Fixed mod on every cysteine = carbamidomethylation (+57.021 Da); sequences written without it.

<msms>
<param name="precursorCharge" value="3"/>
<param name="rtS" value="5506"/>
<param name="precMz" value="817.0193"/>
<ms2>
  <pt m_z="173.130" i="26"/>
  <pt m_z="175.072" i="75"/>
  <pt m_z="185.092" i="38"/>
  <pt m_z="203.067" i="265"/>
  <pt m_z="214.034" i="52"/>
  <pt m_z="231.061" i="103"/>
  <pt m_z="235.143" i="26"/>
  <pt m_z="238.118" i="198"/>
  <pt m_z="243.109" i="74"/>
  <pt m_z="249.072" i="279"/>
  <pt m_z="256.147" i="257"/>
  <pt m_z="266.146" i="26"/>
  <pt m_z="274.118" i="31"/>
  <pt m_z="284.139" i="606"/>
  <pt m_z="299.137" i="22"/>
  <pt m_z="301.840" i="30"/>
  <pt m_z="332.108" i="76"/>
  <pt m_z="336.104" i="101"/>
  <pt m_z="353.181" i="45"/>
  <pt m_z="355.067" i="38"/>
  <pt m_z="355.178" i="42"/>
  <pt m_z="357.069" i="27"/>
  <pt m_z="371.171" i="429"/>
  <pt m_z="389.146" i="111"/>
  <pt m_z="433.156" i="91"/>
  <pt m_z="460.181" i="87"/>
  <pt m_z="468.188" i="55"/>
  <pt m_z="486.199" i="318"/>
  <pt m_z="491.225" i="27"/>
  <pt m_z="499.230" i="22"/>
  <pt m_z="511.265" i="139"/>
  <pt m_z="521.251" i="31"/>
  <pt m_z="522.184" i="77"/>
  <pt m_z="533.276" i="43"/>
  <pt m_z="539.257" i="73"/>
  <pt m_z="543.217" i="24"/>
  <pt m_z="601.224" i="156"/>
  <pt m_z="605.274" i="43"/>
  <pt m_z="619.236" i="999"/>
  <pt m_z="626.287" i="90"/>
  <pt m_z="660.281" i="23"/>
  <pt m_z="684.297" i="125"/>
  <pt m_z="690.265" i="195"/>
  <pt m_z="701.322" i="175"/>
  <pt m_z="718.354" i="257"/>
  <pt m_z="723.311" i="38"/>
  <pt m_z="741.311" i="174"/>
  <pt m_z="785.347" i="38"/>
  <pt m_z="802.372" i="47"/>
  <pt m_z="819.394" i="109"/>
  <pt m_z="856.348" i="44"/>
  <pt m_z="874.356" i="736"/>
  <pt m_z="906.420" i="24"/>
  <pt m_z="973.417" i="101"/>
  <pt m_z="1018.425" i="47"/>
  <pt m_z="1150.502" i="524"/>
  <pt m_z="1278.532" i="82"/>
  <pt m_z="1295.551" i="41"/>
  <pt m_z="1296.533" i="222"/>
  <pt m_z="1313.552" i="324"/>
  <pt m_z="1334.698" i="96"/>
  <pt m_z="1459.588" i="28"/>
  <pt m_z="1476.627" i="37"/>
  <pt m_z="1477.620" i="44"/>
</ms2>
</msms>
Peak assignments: 175.072: int(SD-CO); 185.092: int(PS); 203.067: int(SD); 231.061: y2-H2O; 243.109: b3; 249.072: y2; 274.118: int(WS); 284.139: int(PW); 332.108: int(SED); 336.104: y3; 353.181: int(PSAP); 355.178: int(APW); 371.171: int(PWS); 389.146: int(WSD); 433.156: int(TSED); 486.199: int(PWSD); 491.225: b5; 522.184: y4; 539.257: int(PSAPW); 601.224: y5-H2O; 605.274: b6; 619.236: y5; 690.265: y6; 701.322: b7-NH3; 718.354: b7; 802.372: b8-NH3; 819.394: b8; 856.348: y8-H2O; 874.356: y8; 906.420: b9; 973.417: y9; 1150.502: b11; 1295.551: b12-H2O; 1296.533: b12-NH3; 1313.552: b12; 1459.588: b13-NH3; 1476.627: b13; 1477.620: b13 M+1
Match: NAGFTNITSEDYYVPSAPWSDD
Probability: 0.99
Alternatives: none
Molecular formula: C109H149N25O40; Calculated monoisotopic mass: 2448.0394 Da; Precursor error: -1.3 ppm; Intensity explained: 79%; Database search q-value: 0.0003; Taxon: Sordaria macrospora; Observed mass: 2448.036 Da; Order taken from the database: N1-G3, F4-T5, E10-D11, P15-S16

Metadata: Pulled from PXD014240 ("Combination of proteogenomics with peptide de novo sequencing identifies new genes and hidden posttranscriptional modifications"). This sample is of Sordaria macrospora origin. Conditions of this sample: strain: R19027 (wild type); genotype: wild type; genome: PRJNA391581; material: mycelium; time: 7 days; medium: BMM liquid medium; method: trypsin digestion, pH 8. The digestion used trypsin.